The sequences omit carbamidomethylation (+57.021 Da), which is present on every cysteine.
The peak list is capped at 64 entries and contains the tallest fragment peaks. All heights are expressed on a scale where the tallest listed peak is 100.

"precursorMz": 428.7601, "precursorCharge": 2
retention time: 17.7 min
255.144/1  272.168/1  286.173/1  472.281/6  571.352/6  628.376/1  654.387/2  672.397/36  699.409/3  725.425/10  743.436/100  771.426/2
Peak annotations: 472.28 [b5] | 654.39 [y6-H2O] | 672.40 [y6] | 725.43 [y7-H2O] | 743.44 [y7]
Best candidate: IASLSPLR
Match confidence: high
Chemical formula: C38H69N11O11; Precursor error: -14.2 ppm; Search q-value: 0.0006; Protein match: Uncharacterized protein (PDIGIT_LOCUS14875, A0A9W4XUZ8); Residues: 425-432; Precursor neutral mass: 855.506 Da; Order not fixed by the main ion series: S3-S5, P6-R8

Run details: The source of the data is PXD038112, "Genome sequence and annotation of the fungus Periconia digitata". Sampled organism(s): Periconia digitata. Sample details: strain: Y3 (CNCM I-4278); material: mycelium. Digestion of the proteins employed trypsin. Spectra were acquired on timsTOF Pro.